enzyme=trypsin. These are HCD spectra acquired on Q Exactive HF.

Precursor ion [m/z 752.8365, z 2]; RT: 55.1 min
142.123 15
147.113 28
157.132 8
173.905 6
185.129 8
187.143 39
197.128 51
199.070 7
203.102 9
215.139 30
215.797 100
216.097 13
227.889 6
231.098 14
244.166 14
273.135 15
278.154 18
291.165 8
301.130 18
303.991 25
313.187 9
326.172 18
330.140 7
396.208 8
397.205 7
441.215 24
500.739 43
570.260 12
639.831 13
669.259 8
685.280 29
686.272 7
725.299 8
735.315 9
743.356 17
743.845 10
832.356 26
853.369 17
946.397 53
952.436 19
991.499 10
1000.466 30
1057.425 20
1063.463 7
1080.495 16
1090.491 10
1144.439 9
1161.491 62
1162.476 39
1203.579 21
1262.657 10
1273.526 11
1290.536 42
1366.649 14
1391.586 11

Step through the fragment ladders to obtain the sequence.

Charge 2+ and m/z 752.8365 put the neutral mass of the precursor at 1503.658 Da.

With water plus a proton (19.018) as the starting point, the y ladder from the C-terminus reads:
y1 147.113: +128.095 = K
y2 278.154: +131.041 = M
y3 441.215: +163.061 = Y
y4 570.260: +129.045 = E
y5 685.280: +115.020 = D
y6 832.356: +147.076 = F
y7 946.397: +114.041 = N
y9 1161.491: +215.094 = perhaps N + T, or Q + S (order unknown)
y10 1290.536: +129.045 = E
y11 1391.586: +101.050 = T
From the last y ion to the whole peptide (MH+): 113.08 = L/I

What the steps support is LTE{215.094}NFDEYMK; they leave the rest open. Each L may be isoleucine.

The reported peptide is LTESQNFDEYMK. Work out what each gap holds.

SQ accounts for the 215.094 gap (calc. 215.091).
Peptide mass: 1503.655 Da (calculated).

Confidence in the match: high, 99%
Assignments:
y(1)	147.113
a(2)	187.143
b(2)-H2O	197.128
int(TE-CO)	203.102
b(2)	215.139
int(SQ)	216.097
int(TE)	231.098
y(2)	278.154
b(3)-H2O	326.172
int(SQN)	330.140
y(3)	441.215
y(4)	570.260
y(5)	685.280
y(6)	832.356
y(7)	946.397
y(8)-NH3	1057.425
y(9)	1161.491
y(10)	1290.536
y(11)	1391.586